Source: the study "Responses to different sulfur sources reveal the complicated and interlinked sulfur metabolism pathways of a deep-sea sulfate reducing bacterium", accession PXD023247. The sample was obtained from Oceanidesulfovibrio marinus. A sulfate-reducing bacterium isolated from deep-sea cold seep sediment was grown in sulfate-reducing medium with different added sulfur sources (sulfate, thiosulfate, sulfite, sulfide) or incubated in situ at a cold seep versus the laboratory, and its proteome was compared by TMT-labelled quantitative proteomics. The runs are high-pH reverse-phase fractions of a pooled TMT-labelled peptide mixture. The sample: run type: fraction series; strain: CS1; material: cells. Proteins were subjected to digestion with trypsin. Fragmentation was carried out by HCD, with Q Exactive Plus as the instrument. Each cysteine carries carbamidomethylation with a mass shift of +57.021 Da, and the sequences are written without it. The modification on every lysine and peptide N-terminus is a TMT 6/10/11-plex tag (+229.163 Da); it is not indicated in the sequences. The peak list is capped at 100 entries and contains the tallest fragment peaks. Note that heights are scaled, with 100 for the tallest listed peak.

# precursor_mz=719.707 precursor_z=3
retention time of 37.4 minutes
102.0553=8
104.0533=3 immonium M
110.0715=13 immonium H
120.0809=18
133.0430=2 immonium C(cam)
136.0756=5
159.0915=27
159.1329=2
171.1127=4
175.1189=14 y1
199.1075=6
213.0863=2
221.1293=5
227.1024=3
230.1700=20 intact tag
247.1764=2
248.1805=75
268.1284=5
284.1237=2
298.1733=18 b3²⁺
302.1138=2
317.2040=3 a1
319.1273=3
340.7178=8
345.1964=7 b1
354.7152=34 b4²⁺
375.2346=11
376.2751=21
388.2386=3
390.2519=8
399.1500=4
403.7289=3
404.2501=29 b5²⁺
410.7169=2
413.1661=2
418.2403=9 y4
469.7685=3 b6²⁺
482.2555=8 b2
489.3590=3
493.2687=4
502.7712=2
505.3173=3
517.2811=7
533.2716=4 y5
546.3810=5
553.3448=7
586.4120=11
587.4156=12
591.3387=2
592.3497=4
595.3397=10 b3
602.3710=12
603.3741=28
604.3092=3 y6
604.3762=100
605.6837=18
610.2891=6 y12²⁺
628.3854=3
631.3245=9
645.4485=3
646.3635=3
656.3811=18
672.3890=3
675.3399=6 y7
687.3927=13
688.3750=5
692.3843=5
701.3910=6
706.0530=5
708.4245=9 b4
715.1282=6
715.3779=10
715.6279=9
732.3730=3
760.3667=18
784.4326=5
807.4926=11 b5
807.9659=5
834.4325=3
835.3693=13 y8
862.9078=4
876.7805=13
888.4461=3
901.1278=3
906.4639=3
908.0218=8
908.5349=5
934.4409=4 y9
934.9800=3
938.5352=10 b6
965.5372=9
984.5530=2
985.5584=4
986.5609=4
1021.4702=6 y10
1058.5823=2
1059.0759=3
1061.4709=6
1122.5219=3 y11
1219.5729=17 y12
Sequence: N(+0.98)HLLVMPTSVCAADTAAR
Certainty: 99%
Modifications: deamidation on N1; Elemental formula: C88[13C]4H154N25[15N]O29S2; Theoretical neutral mass: 2156.0921 Da; Neutral mass: 2156.099 Da; Residues whose order the peaks leave open: T15-A17